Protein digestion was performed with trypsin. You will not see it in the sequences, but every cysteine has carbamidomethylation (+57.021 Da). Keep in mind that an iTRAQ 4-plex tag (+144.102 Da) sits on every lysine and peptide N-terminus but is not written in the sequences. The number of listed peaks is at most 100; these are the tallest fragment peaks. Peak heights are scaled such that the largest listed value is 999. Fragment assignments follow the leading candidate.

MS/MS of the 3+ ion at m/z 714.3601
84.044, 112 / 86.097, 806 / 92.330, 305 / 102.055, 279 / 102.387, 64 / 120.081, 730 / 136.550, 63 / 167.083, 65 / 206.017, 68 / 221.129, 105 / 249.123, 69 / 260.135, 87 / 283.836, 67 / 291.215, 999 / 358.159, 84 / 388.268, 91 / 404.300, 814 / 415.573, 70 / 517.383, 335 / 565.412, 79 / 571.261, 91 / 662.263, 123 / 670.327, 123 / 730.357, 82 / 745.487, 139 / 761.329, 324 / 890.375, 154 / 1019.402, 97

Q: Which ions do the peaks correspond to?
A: 84.044 = Imm-E-H2O, 86.097 = Imm-L/I, 102.055 = Imm-E, 120.081 = Imm-F, 221.129 = internal TF-CO, 249.123 = internal TF, 291.215 = y1, 358.159 = internal VEE, 404.300 = y2, 517.383 = y3, 662.263 = b4, 745.487 = y5, 761.329 = b5, 890.375 = b6, 1019.402 = b7

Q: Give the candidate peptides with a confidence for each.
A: NENCVEETFEDLLLK
Confidence in the match: high

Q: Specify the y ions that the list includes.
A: y1, y2, y3 and y5.

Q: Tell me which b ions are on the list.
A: b4, b5, b6 and b7.

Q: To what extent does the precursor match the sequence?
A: The error is -0.8 ppm, given a calculated m/z of 714.3607.

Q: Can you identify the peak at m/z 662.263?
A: m/z 662.263 = b4; the first 4 residues (NENC), charge 1+.